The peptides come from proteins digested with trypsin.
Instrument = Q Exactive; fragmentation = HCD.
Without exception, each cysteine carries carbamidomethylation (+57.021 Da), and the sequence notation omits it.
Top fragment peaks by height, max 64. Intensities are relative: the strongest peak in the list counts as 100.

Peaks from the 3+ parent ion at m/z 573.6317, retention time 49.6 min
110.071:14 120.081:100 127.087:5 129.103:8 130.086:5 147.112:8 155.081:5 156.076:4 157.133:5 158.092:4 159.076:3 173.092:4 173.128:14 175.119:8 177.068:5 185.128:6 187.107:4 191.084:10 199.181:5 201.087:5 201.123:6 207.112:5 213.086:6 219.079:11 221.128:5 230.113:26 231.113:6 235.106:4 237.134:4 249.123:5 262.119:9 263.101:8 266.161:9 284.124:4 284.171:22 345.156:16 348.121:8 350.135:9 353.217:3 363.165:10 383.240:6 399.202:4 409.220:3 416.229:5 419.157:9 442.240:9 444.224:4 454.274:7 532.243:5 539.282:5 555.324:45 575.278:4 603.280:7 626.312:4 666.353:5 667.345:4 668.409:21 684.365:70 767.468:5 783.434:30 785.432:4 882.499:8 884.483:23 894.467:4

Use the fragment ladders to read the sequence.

Precursor m/z 573.6317 at 3+ works out to 1717.873 Da neutral mass.

Here is the y series, read from the C-terminus and starting from water plus a proton (19.018):
y1 147.112: +128.094 = K
y2 284.171: +137.059 = H
y3 383.240: +99.069 = V
y4 454.274: +71.034 = A
y5 555.324: +101.050 = T
y6 668.409: +113.085 = L/I
y7 767.468: +99.059 = V
y8 882.499: +115.031 = D
From the last y ion to the whole peptide (MH+): 836.38 = an unassigned stretch

From a start of one proton (1.007), the b ions read from the N-terminal end:
b2 219.079: +218.072 = maybe A + M(+15.99), or M + S; order not shown
b3 348.121: +129.042 = E
b4 419.157: +71.036 = A
b5 532.243: +113.086 = L/I
b6 603.280: +71.037 = A

From b 603.280, y 882.499 and the neutral mass: 234.11 = maybe A + Y, or F + S, or H + P; order not shown

What the steps support is [218.072]EALA[234.11]DVLTAVHK; they leave the rest open. Read L as L or I.

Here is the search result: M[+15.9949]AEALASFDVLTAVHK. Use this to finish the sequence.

218.072 = M[+15.9949]A (calculated 218.073)
234.11 = SF (calculated 234.100)
The whole peptide comes to 1717.871 Da, against 1717.873 measured.

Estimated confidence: 99%
Ion assignments: 147.112 is y1 | 284.171 is y2 | 383.240 is y3 | 454.274 is y4 | 555.324 is y5 | 668.409 is y6 | 767.468 is y7 | 882.499 is y8 | 219.079 is b2 | 348.121 is b3 | 419.157 is b4 | 532.243 is b5 | 603.280 is b6 | 129.103 is y1-H2O | 130.086 is y1-NH3 | 266.161 is y2-H2O | 155.081 is b2-CH4SO | 284.124 is b3-CH4SO | 539.282 is b6-CH4SO | 626.312 is b7-CH4SO | 191.084 is a2 | 157.133 is internal AL-CO | 159.076 is internal AS | 173.092 is internal TA | 185.128 is internal AL | 201.087 is internal AE | 207.112 is internal SF-CO | 235.106 is internal SF | 237.134 is internal VH | 263.101 is internal FD | 350.135 is internal SFD | 409.220 is internal TAVH | 110.071 is immonium H | 120.081 is immonium F